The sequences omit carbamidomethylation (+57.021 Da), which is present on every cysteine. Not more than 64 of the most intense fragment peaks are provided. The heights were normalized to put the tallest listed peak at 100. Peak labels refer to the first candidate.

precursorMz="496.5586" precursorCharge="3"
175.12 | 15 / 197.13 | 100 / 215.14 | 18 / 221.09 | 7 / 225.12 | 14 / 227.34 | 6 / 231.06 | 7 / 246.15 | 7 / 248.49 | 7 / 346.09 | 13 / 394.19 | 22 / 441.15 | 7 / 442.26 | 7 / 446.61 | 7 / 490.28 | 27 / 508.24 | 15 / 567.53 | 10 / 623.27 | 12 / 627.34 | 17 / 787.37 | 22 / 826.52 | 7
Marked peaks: [(175.12, "y1"), (246.15, "y2"), (490.28, "y4"), (627.34, "y5"), (787.37, "y6"), (394.19, "y6^2"), (508.24, "y8^2"), (623.27, "y10^2"), (225.12, "b2-H2O"), (215.14, "a2"), (231.06, "int(DD)"), (346.09, "int(DDD)")]
Hits:
1) ELDDDICHLMAR, 99%
Chemical formula: C60H98N18O22S2
Error: -0.3 ppm
Backbone bonds with an ion: 7 of 11
Organism: Caenorhabditis elegans
Observed mass: 1486.654 Da
Residues the ladder does not order: E1-L2, D5-I6, L9-M10

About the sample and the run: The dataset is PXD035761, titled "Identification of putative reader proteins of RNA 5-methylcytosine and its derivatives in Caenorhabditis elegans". The biological source of the sample is Caenorhabditis elegans. The sample: material: whole worm lysate, RNA bait pulldown; time: gravid adult; medium: NGM plates with E. coli HB101. Proteolysis: trypsin. Acquisition was done on Q Exactive. Note that fragments of known charge are reported as if singly charged.